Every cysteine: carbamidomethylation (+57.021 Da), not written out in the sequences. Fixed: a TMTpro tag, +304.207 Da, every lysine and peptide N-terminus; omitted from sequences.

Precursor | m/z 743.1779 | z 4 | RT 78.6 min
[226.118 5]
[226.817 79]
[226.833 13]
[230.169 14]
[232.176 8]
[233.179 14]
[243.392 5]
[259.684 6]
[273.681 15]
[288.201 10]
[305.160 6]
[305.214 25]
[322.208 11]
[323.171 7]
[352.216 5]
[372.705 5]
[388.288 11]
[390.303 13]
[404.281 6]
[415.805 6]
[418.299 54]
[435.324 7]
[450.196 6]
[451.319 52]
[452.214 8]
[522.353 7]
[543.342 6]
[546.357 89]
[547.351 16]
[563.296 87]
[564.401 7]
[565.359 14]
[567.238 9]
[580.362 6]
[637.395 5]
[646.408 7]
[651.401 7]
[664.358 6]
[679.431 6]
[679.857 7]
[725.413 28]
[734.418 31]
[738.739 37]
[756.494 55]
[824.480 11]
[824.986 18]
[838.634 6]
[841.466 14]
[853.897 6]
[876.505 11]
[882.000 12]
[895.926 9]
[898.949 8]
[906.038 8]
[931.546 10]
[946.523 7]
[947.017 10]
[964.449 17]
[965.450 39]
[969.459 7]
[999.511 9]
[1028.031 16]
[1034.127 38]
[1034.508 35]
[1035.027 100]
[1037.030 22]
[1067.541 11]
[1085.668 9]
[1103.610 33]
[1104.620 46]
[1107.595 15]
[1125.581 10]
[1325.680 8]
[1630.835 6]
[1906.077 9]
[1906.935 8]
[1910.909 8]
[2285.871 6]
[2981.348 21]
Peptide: IQPLPPQEDGAVFKFENK - 99%
Theoretical neutral mass: 2968.6844 Da | Bonds covered: 10 of 17 | Taxon: Bdellovibrio bacteriovorus | Neutral mass: 2968.682 Da
Ions assigned: {"y1": 451.32, "y2": 565.36, "y4": 841.47, "y5++": 637.40, "y9++": 824.48, "y10++": 882.00, "y11++": 946.52, "y14++": 1107.60, "y14+++": 738.74, "b1": 418.30, "b2": 546.36, "b4": 756.49, "y2-H2O": 547.35, "a1": 390.30, "PPQ internal": 323.17, "PPQE internal": 452.21, "PPQED internal": 567.24, "cleaved tag": 305.21, "y9++ 13C": 824.99, "y11++ 13C": 947.02}

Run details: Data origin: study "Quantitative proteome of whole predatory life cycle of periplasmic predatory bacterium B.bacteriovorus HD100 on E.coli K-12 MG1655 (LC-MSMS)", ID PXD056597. Organism of origin: Bdellovibrio bacteriovorus HD100. Sample conditions: strain: HD100 and K-12 MG1655; material: cell pellet; genotype: wild type; medium: Ca/HEPES buffer. The sample was digested using trypsin. Mass spectrometer: Orbitrap Fusion Lumos.